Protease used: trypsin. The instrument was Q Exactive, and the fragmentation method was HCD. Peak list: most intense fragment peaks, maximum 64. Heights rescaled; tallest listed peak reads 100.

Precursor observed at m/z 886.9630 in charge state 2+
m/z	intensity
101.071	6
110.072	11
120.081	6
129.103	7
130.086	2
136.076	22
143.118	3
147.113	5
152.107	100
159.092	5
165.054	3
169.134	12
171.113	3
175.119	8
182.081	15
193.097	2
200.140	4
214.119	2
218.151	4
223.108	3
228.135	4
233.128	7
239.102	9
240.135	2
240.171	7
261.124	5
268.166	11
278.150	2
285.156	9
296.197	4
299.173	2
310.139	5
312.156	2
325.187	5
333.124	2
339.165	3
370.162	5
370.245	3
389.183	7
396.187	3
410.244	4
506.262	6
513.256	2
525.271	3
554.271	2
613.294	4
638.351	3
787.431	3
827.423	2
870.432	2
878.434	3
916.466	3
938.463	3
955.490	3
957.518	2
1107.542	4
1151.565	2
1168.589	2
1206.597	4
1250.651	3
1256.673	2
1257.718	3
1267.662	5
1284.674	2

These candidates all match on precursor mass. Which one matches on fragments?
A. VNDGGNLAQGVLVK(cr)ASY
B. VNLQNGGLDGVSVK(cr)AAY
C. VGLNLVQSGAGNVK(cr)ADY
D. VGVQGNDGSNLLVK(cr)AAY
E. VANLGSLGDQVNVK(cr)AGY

It is E, VANLGSLGDQVNVK(cr)AGY.

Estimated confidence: high, 90%
Annotation: 136.076 (imm. Y), 182.081 (y1+), 239.102 (y2+), 285.156 (b3+), 506.262 (y4+), 101.071 (imm. Q), 310.139 (y3+), 325.187 (internal K(cr)AG), 1267.662 (b13+), 638.351 (b7-NH3+), 955.490 (b10+), 143.118 (a2+), 171.113 (b2+), 525.271 (b6-NH3+), 938.463 (b10-NH3+), 1168.589 (b12+), 1151.565 (b12-NH3+), 299.173 (internal ANL), 827.423 (b9+)